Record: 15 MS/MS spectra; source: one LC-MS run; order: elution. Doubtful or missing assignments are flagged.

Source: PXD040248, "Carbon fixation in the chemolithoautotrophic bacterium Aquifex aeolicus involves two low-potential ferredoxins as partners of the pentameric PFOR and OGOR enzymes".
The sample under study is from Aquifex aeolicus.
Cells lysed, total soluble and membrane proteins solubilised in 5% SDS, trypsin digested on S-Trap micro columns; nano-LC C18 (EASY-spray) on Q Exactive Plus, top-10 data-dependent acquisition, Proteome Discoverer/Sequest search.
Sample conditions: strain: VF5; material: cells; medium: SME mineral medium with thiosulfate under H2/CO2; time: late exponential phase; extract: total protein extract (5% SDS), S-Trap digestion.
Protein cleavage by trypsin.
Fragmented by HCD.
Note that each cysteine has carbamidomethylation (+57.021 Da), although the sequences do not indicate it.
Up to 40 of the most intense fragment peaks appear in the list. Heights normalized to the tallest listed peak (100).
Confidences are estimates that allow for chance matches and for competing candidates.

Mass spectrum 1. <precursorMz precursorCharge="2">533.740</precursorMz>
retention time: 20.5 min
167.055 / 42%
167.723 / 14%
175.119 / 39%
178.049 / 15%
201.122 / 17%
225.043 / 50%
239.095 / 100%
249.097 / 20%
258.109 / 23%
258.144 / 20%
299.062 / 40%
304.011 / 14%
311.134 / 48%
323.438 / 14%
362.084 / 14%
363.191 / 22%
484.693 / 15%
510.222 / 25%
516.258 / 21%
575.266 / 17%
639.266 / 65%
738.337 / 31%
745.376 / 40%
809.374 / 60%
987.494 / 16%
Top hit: EQAVEM(ox)SEK
Probability correct: 99%
PTMs: oxidation on M6; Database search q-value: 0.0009; From protein: Small ribosomal subunit protein uS2 (rpsB, O67809); Position in protein: 254-262; Species: Aquifex aeolicus; Cleavage: one end was not made by the enzyme; Order not fixed by the main ion series: E1-Q2, S7-K9
Fragment assignments: {"258.109": "b2", "258.144": "y2-H2O", "311.134": "b3-H2O", "363.191": "y3", "510.222": "y4", "575.266": "y5-CH4SO", "639.266": "y5", "738.337": "y6", "745.376": "y7-CH4SO", "809.374": "y7"}

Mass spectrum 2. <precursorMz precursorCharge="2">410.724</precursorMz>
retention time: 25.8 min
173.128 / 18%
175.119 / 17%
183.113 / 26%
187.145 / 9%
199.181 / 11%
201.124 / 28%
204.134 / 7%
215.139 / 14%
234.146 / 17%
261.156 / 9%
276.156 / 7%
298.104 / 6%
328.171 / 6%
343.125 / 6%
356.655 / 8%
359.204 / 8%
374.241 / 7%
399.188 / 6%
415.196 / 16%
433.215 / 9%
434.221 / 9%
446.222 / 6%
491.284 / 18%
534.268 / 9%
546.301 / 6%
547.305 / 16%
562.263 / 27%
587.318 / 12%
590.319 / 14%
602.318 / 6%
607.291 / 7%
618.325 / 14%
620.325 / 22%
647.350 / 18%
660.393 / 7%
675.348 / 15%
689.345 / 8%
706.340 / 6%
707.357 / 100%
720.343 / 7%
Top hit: ISESGISK
Probability correct: 98%
PTMs: none; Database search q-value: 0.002; From protein: Indole-3-glycerol phosphate synthase (trpC, O67657); Position in protein: 213-220; Species: Aquifex aeolicus; Cleavage: one end was not made by the enzyme; Order not fixed by the main ion series: S4-I6, S7-K8
Fragment assignments: {"173.128": "a2", "183.113": "b2-H2O", "201.124": "b2", "234.146": "y2", "399.188": "b4-H2O", "491.284": "y5", "602.318": "y6-H2O", "620.325": "y6", "689.345": "y7-H2O", "707.357": "y7"}

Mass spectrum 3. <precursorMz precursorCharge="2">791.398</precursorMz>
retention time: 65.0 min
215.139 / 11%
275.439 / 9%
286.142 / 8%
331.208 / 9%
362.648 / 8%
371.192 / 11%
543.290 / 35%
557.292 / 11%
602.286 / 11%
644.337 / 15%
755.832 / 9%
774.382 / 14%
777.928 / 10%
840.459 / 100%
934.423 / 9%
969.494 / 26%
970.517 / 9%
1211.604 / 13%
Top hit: LEQNQEPVTPDVGR
Probability correct: 90%
PTMs: none; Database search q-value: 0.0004; From protein: Putative gluconeogenesis factor (aq_778, O66974); Position in protein: 271-284; Species: Aquifex aeolicus; Cleavage: one end was not made by the enzyme; Order not fixed by the main ion series: L1-Q3, N4-Q5, P7-V8, P10-D11, V12-R14
Fragment assignments: {"215.139": "a2", "331.208": "y3", "371.192": "b3", "543.290": "y5", "644.337": "y6", "840.459": "y8", "969.494": "y9", "1211.604": "y11"}

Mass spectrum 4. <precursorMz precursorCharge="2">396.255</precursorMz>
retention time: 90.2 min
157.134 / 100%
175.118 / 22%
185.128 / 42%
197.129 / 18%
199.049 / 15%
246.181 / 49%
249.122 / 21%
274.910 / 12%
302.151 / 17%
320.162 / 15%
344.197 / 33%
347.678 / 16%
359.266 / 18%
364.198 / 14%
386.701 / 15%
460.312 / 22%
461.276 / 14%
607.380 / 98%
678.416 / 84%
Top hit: LAFTIVK
Probability correct: 99%
PTMs: none; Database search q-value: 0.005; From protein: Tyrosine--tRNA ligase (tyrS, O67632); Position in protein: 286-292; Species: Aquifex aeolicus; Cleavage: one end was not made by the enzyme; Order not fixed by the main ion series: V6-K7
Fragment assignments: {"157.134": "a2", "185.128": "b2", "246.181": "y2", "249.122": "internal FT", "302.151": "internal AFT-H2O", "320.162": "internal AFT", "359.266": "y3", "460.312": "y4", "461.276": "internal FTIV", "607.380": "y5", "678.416": "y6"}

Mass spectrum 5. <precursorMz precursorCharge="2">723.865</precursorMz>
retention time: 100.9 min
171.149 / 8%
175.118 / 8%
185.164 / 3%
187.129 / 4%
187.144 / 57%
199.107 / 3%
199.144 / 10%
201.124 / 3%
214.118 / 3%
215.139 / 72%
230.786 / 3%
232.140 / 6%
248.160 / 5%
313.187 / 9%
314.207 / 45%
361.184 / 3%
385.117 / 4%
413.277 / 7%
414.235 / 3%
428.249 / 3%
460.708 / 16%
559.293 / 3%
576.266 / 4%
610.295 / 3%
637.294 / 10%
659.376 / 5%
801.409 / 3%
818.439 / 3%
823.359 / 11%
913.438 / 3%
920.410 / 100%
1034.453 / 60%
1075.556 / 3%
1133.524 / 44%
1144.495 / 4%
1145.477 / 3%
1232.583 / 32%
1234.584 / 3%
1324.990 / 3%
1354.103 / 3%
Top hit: TIVVNPGEFEEGR
Probability correct: 99%
PTMs: none; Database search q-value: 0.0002; From protein: Metallophosphoesterase TT1561-like domain-containing protein (aq_1956, O67769); Position in protein: 231-243; Species: Aquifex aeolicus; Cleavage: one end was not made by the enzyme; Order not fixed by the main ion series: T1-I2, G7-E8, F9-E10
Fragment assignments: {"171.149": "internal VV-CO", "175.118": "y1", "187.144": "a2", "199.144": "internal VV", "214.118": "internal VN", "215.139": "b2", "232.140": "y2", "313.187": "internal VVN", "314.207": "b3", "361.184": "y3", "413.277": "b4", "460.708": "y8(2+)", "637.294": "y5", "823.359": "y7", "920.410": "y8", "1034.453": "y9", "1133.524": "y10", "1232.583": "y11"}

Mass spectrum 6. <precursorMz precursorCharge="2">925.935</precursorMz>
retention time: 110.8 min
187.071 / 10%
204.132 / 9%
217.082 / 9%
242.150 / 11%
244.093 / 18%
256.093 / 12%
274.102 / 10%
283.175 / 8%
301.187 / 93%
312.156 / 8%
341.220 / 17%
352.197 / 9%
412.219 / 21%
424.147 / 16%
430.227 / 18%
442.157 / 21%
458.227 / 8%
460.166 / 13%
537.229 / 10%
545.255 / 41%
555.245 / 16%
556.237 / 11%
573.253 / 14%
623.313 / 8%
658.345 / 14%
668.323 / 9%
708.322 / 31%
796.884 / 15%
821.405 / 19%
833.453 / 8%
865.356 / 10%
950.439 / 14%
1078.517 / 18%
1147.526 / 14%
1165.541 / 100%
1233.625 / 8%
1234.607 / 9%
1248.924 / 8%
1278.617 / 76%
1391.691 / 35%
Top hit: GEGSEILSQELYDEPGK
Probability correct: 99%
PTMs: none; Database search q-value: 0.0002; From protein: Elongation factor Ts (tsf, O66930); Position in protein: 114-130; Species: Aquifex aeolicus; Cleavage: one end was not made by the enzyme; Order not fixed by the main ion series: G1-E2, S4-E5, G16-K17
Fragment assignments: {"187.071": "b2", "204.132": "y2", "217.082": "internal SE", "244.093": "b3", "256.093": "internal EGS-H2O", "274.102": "internal EGS", "283.175": "y3-H2O", "301.187": "y3", "412.219": "y4-H2O", "430.227": "y4", "442.157": "b5-H2O", "458.227": "internal LSQE", "460.166": "b5", "545.255": "y5", "555.245": "b6-H2O", "573.253": "b6", "668.323": "b7-H2O", "708.322": "y6", "821.405": "y7", "950.439": "y8", "1078.517": "y9", "1147.526": "y10-H2O", "1165.541": "y10", "1278.617": "y11", "1391.691": "y12"}

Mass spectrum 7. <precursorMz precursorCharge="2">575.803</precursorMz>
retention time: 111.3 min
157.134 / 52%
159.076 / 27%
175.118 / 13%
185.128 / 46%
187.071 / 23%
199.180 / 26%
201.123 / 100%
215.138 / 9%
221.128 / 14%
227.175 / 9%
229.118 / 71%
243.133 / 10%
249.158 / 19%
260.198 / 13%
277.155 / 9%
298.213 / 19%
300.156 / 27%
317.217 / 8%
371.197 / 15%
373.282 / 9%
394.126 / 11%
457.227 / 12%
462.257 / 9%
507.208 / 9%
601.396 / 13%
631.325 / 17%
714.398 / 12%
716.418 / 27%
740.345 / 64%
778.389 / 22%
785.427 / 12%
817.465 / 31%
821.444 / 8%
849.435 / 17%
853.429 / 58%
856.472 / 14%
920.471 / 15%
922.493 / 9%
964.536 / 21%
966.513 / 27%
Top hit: GEFTDVELLK
Probability correct: 99%
PTMs: none; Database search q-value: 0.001; From protein: CC-adding tRNA nucleotidyltransferase (aq_2158, O67911); Position in protein: 310-319; Species: Aquifex aeolicus; Cleavage: one end was not made by the enzyme; Order not fixed by the main ion series: G1-E2, V6-E7, L9-K10
Fragment assignments: {"159.076": "a2", "187.071": "b2", "260.198": "y2", "373.282": "y3", "601.396": "y5", "716.418": "y6", "817.465": "y7", "964.536": "y8"}

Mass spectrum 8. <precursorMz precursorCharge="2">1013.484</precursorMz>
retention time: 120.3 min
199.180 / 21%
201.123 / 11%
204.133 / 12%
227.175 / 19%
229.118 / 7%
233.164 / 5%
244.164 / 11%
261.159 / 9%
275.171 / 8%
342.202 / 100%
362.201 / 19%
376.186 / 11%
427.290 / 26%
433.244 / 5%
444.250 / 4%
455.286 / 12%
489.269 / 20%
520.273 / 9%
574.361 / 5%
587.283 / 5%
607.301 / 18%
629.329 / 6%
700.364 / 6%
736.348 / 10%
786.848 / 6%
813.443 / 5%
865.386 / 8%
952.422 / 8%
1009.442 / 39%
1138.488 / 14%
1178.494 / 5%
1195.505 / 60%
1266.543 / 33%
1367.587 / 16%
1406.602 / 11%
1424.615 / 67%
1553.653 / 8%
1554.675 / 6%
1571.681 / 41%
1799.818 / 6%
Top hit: LIDIFGTAGEGSEESSASAGK
Probability correct: 99%
PTMs: none; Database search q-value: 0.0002; From protein: CRISPR type III-associated protein domain-containing protein (aq_385, O66706); Position in protein: 92-112; Species: Aquifex aeolicus; Cleavage: one end was not made by the enzyme; Order not fixed by the main ion series: G20-K21
Fragment assignments: {"199.180": "a2", "201.123": "internal ID-CO", "204.133": "y2", "227.175": "b2", "229.118": "internal ID", "233.164": "internal IF-CO", "261.159": "internal IF", "275.171": "y3", "342.202": "b3", "362.201": "y4", "376.186": "internal DIF", "427.290": "a4", "433.244": "y5", "455.286": "b4", "489.269": "internal IDIF", "520.273": "y6", "607.301": "y7", "736.348": "y8", "813.443": "b8-H2O", "865.386": "y9", "952.422": "y10", "1009.442": "y11", "1138.488": "y12", "1195.505": "y13", "1266.543": "y14", "1367.587": "y15", "1406.602": "y16-H2O", "1424.615": "y16", "1571.681": "y17"}

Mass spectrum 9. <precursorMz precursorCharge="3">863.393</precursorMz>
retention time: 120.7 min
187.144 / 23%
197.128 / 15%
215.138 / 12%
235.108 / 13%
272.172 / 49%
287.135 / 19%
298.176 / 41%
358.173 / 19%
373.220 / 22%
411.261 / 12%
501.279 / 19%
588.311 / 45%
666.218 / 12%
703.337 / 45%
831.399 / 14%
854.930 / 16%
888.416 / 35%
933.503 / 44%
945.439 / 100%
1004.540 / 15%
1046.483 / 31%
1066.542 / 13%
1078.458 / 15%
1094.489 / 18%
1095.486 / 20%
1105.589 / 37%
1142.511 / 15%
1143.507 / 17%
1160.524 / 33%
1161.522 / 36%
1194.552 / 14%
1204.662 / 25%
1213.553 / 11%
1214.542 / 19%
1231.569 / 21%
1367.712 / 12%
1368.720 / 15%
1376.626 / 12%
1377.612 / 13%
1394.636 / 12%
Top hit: ITTICFDN(deam)EVYANTGGQDSGATPR
Probability correct: 60%
Close rivals: ITTICFDNEVYANTGGQDSGATPR via the M+1 peak (25%)
From protein: Ferredoxin oxidoreductase beta subunit (forB1, O67255); Position in protein: 151-174; Species: Aquifex aeolicus
Fragment assignments, assuming the first: {"187.144": "a2", "197.128": "b2-H2O", "215.138": "b2", "235.108": "internal YA", "272.172": "y2", "287.135": "internal ANT", "298.176": "b3-H2O", "373.220": "y3", "411.261": "b4-H2O", "501.279": "y5", "588.311": "y6", "703.337": "y7", "831.399": "y8", "888.416": "y9", "945.439": "y10", "1046.483": "y11", "1078.458": "b9-NH3", "1142.511": "y12-H2O", "1143.507": "y12-NH3", "1160.524": "y12", "1161.522": "y12 isotope", "1194.552": "b10", "1213.553": "y13-H2O", "1214.542": "y13-NH3", "1231.569": "y13", "1376.626": "y14-H2O", "1377.612": "y14-NH3", "1394.636": "y14"}

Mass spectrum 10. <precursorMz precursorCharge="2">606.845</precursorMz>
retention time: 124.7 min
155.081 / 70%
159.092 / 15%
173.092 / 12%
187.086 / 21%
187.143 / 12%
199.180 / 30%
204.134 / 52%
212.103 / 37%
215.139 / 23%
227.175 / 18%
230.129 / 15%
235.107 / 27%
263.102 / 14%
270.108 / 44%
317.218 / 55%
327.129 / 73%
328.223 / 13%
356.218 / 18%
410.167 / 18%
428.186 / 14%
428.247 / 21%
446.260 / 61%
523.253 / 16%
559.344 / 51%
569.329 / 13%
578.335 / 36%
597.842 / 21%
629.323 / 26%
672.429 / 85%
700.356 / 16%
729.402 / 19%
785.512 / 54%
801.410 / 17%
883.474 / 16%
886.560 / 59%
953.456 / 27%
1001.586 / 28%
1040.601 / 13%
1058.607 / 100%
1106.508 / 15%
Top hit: GPGDTILIELGK
Probability correct: 99%
PTMs: none; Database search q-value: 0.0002; From protein: Glutamate synthase [NADPH] large chain (gltB, O67512); Position in protein: 382-393; Species: Aquifex aeolicus; Cleavage: one end was not made by the enzyme; Order not fixed by the main ion series: G11-K12
Fragment assignments: {"155.081": "b2", "187.143": "internal TI-CO", "199.180": "internal IL-CO", "204.134": "y2", "212.103": "b3", "215.139": "internal TI", "227.175": "internal IL", "270.108": "internal PGD", "317.218": "y3", "327.129": "b4", "328.223": "internal TIL", "356.218": "internal LIE", "410.167": "b5-H2O", "428.247": "y4-H2O", "446.260": "y4", "523.253": "b6-H2O", "559.344": "y5", "569.329": "y11-H2O(2+)", "578.335": "y11(2+)", "597.842": "precursor-H2O(2+)", "672.429": "y6", "785.512": "y7", "886.560": "y8", "1001.586": "y9", "1040.601": "y10-H2O", "1058.607": "y10"}

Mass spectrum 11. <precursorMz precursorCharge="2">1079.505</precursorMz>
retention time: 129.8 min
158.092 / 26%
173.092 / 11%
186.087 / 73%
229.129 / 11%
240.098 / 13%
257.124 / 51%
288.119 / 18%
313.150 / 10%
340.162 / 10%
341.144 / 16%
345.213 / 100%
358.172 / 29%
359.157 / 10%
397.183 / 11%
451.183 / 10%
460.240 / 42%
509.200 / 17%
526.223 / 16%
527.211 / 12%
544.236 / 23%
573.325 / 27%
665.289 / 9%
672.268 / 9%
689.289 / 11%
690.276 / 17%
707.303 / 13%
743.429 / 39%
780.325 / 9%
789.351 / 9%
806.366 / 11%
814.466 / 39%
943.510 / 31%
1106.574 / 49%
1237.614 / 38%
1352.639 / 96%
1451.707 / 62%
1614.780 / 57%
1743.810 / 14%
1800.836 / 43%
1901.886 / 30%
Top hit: NAATGEYVDMYEAGIIDPTK
Probability correct: 99%
PTMs: none; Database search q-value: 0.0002; From protein: Chaperonin GroEL (groEL, O67943); Position in protein: 483-502; Species: Aquifex aeolicus; Cleavage: one end was not made by the enzyme; Order not fixed by the main ion series: N1-A2, G14-I15, P18-K20
Fragment assignments: {"158.092": "a2", "173.092": "internal AT", "186.087": "b2", "229.129": "a3", "240.098": "b3-NH3", "257.124": "b3", "288.119": "internal TGE", "340.162": "b4-H2O", "341.144": "b4-NH3", "345.213": "y3", "358.172": "b4", "359.157": "internal ATGE", "397.183": "b5-H2O", "451.183": "internal TGEY", "460.240": "y4", "526.223": "b6-H2O", "527.211": "b6-NH3", "544.236": "b6", "573.325": "y5", "689.289": "b7-H2O", "690.276": "b7-NH3", "707.303": "b7", "743.429": "y7", "806.366": "b8", "814.466": "y8", "943.510": "y9", "1106.574": "y10", "1237.614": "y11", "1352.639": "y12", "1451.707": "y13", "1614.780": "y14", "1743.810": "y15", "1800.836": "y16", "1901.886": "y17"}

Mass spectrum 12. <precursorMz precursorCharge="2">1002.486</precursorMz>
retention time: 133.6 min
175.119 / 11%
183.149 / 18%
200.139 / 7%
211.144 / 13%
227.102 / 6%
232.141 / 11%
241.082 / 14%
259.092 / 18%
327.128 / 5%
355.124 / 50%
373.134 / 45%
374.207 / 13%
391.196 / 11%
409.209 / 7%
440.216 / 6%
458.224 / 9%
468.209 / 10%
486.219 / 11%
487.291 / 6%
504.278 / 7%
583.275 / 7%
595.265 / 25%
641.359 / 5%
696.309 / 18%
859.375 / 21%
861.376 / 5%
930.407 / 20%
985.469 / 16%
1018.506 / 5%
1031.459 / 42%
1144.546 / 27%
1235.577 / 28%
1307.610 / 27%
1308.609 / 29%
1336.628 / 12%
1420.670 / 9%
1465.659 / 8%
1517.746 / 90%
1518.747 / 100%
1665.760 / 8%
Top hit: EENLPIYLTAYTPCYR via the M+1 peak
Probability correct: 99%
PTMs: only the fixed ones; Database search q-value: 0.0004; From protein: Serine--tRNA ligase (serS, O66647); Position in protein: 247-262; Species: Aquifex aeolicus; Order not fixed by the main ion series: P13-C14
Fragment assignments: {"175.119": "y1", "183.149": "internal LP-CO", "211.144": "internal LP", "241.082": "b2-H2O", "259.092": "b2", "355.124": "b3-H2O", "373.134": "b3", "374.207": "internal PIY", "458.224": "a4", "468.209": "b4-H2O", "486.219": "b4", "487.291": "internal LPIY", "583.275": "b5", "595.265": "y4", "696.309": "y5", "859.375": "y6", "930.407": "y7", "1031.459": "y8", "1144.546": "y9", "1307.610": "y10", "1308.609": "y10 isotope", "1517.746": "y12", "1518.747": "y12 isotope", "1665.760": "b14"}

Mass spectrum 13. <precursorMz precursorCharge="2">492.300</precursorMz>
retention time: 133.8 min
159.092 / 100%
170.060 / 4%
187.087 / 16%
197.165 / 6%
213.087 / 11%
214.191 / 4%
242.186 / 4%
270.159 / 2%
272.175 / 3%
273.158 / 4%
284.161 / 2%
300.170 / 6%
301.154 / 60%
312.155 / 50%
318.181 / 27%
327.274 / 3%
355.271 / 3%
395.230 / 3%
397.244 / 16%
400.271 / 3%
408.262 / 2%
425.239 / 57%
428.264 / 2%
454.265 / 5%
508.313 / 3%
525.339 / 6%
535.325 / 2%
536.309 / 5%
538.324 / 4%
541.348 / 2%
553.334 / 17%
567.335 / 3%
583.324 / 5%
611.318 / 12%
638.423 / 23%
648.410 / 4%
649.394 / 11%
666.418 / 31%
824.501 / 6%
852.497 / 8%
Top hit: KLPDVIWI
Probability correct: 99%
PTMs: none; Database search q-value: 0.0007; From protein: Small ribosomal subunit protein uS2 (rpsB, O67809); Position in protein: 156-163; Species: Aquifex aeolicus; Cleavage: one end was not made by the enzyme; Order not fixed by the main ion series: K1-L2, P3-D4
Fragment assignments: {"159.092": "W immonium", "213.087": "internal PD", "214.191": "a2", "242.186": "b2", "300.170": "y2-H2O", "312.155": "internal PDV", "318.181": "y2", "425.239": "internal LPDV", "454.265": "b4", "525.339": "a5", "535.325": "b5-H2O", "536.309": "b5-NH3", "553.334": "b5", "611.318": "internal PDVIW", "638.423": "a6", "648.410": "b6-H2O", "649.394": "b6-NH3", "666.418": "b6", "824.501": "a7", "852.497": "b7"}

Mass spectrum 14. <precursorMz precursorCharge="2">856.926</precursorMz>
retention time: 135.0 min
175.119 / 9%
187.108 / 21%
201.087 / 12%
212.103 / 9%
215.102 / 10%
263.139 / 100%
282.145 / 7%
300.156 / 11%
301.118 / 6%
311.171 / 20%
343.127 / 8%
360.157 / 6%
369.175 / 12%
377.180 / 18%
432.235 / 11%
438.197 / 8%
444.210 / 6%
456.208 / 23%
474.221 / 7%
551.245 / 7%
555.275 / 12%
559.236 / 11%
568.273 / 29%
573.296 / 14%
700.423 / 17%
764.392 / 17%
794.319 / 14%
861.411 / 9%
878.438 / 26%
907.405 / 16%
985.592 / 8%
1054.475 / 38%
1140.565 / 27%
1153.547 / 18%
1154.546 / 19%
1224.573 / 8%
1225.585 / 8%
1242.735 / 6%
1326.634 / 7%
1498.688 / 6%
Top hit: EAVSSVPEGLGNPVNPF
Probability correct: 90%
PTMs: none; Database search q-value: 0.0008; From protein: DUF505 domain-containing protein (aq_752, O66955); Position in protein: 558-574; Species: Aquifex aeolicus; Cleavage: one end was not made by the enzyme; Order not fixed by the main ion series: E1-A2, P7-N12, P13-V14, P16-F17
Fragment assignments: {"201.087": "b2", "263.139": "y2", "282.145": "b3-H2O", "300.156": "b3", "311.171": "internal NPV", "360.157": "y3-NH3", "369.175": "b4-H2O", "377.180": "y3", "456.208": "b5-H2O", "474.221": "b5", "555.275": "b6-H2O", "568.273": "internal PEGLGN", "573.296": "b6", "1140.565": "b12"}

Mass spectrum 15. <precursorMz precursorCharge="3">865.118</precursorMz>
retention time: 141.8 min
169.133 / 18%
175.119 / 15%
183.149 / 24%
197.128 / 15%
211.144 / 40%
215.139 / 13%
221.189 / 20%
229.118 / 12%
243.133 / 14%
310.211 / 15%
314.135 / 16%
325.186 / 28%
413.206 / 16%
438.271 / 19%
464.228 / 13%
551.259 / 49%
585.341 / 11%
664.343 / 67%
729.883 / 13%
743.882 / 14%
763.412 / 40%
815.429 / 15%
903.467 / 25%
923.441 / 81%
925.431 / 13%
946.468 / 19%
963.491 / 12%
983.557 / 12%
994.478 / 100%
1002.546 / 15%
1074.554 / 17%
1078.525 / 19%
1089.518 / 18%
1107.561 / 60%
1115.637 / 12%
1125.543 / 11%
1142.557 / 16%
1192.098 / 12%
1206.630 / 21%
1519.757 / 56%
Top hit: LPVQFTEMKPSEVLACVLSTMGR
Probability correct: 90%
PTMs: only the fixed ones; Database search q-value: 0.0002; From protein: Uncharacterized protein aq_142 (aq_142, O66537); Position in protein: 65-87; Species: Aquifex aeolicus; Order not fixed by the main ion series: L1-P2, T6-E7, P10-E12, T20-G22
Fragment assignments: {"169.133": "internal PV-CO", "175.119": "y1", "183.149": "a2", "197.128": "internal PV", "211.144": "b2", "229.118": "internal EV", "310.211": "b3", "314.135": "internal PSE", "325.186": "internal PVQ", "438.271": "b4", "464.228": "y4", "551.259": "y5", "585.341": "b5", "664.343": "y6", "743.882": "b13(2+)", "763.412": "y7", "815.429": "b7", "923.441": "y8", "946.468": "b8", "994.478": "y9", "1074.554": "b9", "1078.525": "y19(2+)", "1107.561": "y10", "1142.557": "y20(2+)", "1192.098": "y21(2+)", "1206.630": "y11", "1519.757": "y14"}